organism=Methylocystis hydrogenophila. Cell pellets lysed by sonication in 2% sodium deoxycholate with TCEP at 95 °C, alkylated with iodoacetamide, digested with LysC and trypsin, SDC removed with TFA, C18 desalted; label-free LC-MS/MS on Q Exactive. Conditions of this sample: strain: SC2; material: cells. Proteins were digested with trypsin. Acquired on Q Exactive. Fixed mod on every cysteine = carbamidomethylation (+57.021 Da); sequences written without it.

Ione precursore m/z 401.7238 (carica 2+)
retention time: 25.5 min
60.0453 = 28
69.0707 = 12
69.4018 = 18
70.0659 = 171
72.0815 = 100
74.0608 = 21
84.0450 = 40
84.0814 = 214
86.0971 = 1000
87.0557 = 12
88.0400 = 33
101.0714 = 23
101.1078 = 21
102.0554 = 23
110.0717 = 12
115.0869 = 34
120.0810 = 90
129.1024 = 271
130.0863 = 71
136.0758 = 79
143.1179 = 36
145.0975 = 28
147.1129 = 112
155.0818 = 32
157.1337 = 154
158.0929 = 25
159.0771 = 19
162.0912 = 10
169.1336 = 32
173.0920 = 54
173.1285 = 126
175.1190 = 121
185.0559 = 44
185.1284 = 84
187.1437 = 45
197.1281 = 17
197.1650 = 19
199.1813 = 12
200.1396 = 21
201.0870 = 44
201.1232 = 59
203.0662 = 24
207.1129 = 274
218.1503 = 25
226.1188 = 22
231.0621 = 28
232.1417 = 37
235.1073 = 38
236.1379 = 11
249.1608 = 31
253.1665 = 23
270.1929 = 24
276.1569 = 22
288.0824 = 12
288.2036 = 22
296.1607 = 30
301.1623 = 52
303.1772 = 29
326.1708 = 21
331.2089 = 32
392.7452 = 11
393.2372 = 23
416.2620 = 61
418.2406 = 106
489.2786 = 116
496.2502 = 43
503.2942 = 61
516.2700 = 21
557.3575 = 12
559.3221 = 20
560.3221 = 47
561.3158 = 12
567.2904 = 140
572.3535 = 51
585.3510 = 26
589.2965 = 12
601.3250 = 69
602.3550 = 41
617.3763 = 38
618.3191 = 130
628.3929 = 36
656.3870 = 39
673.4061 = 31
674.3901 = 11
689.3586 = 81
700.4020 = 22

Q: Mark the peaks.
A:
175.1190  y1
232.1417  y2
331.2089  y3
418.2406  y4
489.2786  y5
673.4061  y7
201.0870  b2
158.0929  y1-NH3
236.1379  y5-H2O++
296.1607  b3-H2O
102.0554  a1
173.0920  a2
60.0453  S immonium
72.0815  V immonium
84.0450  E-H2O immonium
86.0971  L/I immonium

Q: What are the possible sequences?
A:
#1 EALASVGR, confident, 99%

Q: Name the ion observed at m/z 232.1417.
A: The identity of the m/z 232.1417 peak is y2: the last 2 residues (GR), charge 1+.

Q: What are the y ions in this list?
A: y1, y2, y3, y4, y5 and y7.

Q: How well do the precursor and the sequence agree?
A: The theoretical m/z is 401.7245, which gives an error of -1.8 ppm.

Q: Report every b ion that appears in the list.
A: b2.